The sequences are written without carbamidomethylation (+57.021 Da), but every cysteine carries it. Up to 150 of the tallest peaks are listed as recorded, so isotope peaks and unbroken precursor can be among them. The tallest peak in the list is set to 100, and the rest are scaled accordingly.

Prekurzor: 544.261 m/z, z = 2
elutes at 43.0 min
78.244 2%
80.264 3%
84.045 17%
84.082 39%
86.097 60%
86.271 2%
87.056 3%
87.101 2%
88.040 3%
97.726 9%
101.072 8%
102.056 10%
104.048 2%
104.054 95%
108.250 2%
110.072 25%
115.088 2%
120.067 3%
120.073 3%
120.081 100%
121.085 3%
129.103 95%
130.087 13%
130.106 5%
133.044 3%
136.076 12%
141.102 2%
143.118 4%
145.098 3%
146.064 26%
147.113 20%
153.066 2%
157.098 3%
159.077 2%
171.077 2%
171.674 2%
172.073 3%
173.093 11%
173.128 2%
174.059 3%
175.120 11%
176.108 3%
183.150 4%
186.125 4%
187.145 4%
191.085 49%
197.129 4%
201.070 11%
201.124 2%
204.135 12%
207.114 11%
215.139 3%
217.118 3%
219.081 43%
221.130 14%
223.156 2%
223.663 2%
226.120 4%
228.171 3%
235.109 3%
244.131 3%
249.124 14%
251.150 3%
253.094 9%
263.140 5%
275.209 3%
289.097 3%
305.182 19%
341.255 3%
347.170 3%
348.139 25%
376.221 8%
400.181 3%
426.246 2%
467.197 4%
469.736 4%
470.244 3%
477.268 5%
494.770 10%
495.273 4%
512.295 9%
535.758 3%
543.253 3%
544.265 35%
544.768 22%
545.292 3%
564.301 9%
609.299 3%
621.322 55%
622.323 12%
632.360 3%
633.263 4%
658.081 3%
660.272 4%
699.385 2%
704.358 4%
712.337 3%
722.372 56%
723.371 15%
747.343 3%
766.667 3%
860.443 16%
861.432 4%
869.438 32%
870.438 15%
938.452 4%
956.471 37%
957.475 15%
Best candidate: MSFTGSTATGK
Probability: 99%
Mods: none
Elemental formula: C45H74N12O17S
Bonds covered: 10 of 10
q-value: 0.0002
Source protein: Succinate-semialdehyde dehydrogenase (NEMVEDRAFT_v1g162370, A7RT61)
Neutral mass: 1086.507 Da
Order taken from the database: none
Matched peaks:
84.08,immonium K-NH3
104.05,immonium M
120.08,immonium F
121.09,immonium F 13C
129.10,y1-H2O
130.09,y1-NH3
130.11,y1-H2O 13C
145.10,TA-CO internal
147.11,y1
159.08,TG internal
173.09,TA internal
186.13,y2-H2O
191.09,a2
201.07,b2-H2O
204.14,y2
207.11,SF-CO internal
219.08,b2
221.13,FT-CO internal
235.11,SF internal
249.12,FT internal
305.18,y3
348.14,b3-H2O
376.22,y4
467.20,b4
469.74,y10-H2O++
477.27,y5
564.30,y6
621.32,y7
622.32,y7 13C
704.36,y8-H2O
722.37,y8
723.37,y8 13C
869.44,y9
870.44,y9 13C
938.45,y10-H2O
956.47,y10
957.48,y10 13C

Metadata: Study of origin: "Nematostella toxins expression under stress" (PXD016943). organism=Nematostella vectensis. Sample details: material: whole polyps (3 females pooled); strain: North Carolina population; treatment: control (20 °C, normal conditions). Proteolysis was carried out with trypsin. Setup: Q Exactive, HCD.